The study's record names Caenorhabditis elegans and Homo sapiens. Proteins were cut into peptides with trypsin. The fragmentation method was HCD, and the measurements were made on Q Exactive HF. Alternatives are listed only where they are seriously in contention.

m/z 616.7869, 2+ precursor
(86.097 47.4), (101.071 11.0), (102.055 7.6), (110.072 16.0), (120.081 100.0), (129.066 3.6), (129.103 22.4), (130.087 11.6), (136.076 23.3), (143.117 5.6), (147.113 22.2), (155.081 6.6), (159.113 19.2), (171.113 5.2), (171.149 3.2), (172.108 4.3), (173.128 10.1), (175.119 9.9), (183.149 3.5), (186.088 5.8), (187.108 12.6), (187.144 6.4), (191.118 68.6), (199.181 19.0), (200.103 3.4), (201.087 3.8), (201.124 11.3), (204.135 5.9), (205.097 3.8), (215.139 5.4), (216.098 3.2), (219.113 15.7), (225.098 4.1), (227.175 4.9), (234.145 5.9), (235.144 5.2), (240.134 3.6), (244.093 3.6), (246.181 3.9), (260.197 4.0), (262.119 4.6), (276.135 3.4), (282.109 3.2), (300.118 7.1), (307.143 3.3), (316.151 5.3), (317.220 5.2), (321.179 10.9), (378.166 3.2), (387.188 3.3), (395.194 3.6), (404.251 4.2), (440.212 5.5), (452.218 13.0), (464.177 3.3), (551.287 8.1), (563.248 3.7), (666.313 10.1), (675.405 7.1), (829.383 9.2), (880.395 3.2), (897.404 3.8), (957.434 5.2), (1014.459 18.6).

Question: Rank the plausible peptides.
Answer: AFGGAYDVMSSK
Conf.: 0.99

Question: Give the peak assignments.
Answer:
147.113	y1
234.145	y2
321.179	y3
452.218	y4
551.287	y5
666.313	y6
829.383	y7
957.434	y9
1014.459	y10
219.113	b2
276.135	b3
129.103	y1-H2O
130.087	y1-NH3
191.118	a2
101.071	internal GA-CO
129.066	internal GA
186.088	internal GGA
205.097	internal FG
262.119	internal FGG
378.166	internal YDV
120.081	F immonium
136.076	Y immonium

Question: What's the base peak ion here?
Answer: m/z 120.081 represents F immonium, namely the immonium ion of phenylalanine.

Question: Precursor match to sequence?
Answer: Calculation gives m/z 616.7844, hence an error of +4.0 ppm.

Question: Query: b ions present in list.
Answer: b2 and b3.

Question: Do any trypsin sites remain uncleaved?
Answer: Zero missed sites.